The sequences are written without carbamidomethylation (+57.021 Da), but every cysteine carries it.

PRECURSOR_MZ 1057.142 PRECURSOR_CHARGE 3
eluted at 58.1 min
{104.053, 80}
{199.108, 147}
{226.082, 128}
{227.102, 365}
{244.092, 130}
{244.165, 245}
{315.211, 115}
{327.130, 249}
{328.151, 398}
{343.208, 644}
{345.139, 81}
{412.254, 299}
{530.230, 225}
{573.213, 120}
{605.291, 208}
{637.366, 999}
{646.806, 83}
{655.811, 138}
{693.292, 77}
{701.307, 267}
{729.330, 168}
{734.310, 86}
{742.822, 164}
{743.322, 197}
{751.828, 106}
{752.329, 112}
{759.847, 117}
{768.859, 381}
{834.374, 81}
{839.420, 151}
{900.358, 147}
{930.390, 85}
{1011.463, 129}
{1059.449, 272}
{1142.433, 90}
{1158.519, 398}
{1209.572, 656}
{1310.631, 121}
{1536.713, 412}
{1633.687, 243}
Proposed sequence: ESNEANEANEANKTMPETPTGDSDPQPAPK - 85%
Mods: none
Molecular formula: C128H201N37O55S
Backbone bonds with an ion: 10 of 29
Protein: Sperm protein associated with the nucleus on the X chromosome B1 (SPANXB1, Q9NS25)
Protein positions: 17-46
Species: Homo sapiens
Neutral mass: 3168.404 Da
Order not fixed by the main ion series: E1-K13, P16-E17, P19-T20, G21-D22, S23-D24, P25-Q26, P27-A28, P29-K30
Identified fragments:
| m/z | ion |
|---|---|
| 104.053 | M immonium |
| 199.108 | internal TP |
| 226.082 | internal NE-H2O |
| 227.102 | internal PE |
| 244.092 | internal NE |
| 244.165 | y2 |
| 328.151 | internal PET |
| 412.254 | y4 |
| 573.213 | internal PTGDSD |
| 605.291 | y12²⁺ |
| 637.366 | y6 |
| 646.806 | y13-H2O²⁺ |
| 655.811 | y13²⁺ |
| 701.307 | b13²⁺ |
| 742.822 | b14-H2O²⁺ |
| 743.322 | b14-NH3²⁺ |
| 751.828 | b14²⁺ |
| 752.329 | b14²⁺ isotope |
| 759.847 | y15-H2O²⁺ |
| 768.859 | y15²⁺ |
| 834.374 | y16²⁺ |
| 839.420 | y8 |
| 930.390 | b17²⁺ |
| 1011.463 | y10 |
| 1142.433 | b11-NH3 |
| 1209.572 | y12 |
| 1310.631 | y13 |
| 1536.713 | y15 |
| 1633.687 | b15 |

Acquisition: The analysed material came from Homo sapiens. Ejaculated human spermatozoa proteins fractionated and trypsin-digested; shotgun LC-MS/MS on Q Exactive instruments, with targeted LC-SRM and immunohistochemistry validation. Sample details: material: ejaculated spermatozoa. Fragmentation was done with HCD.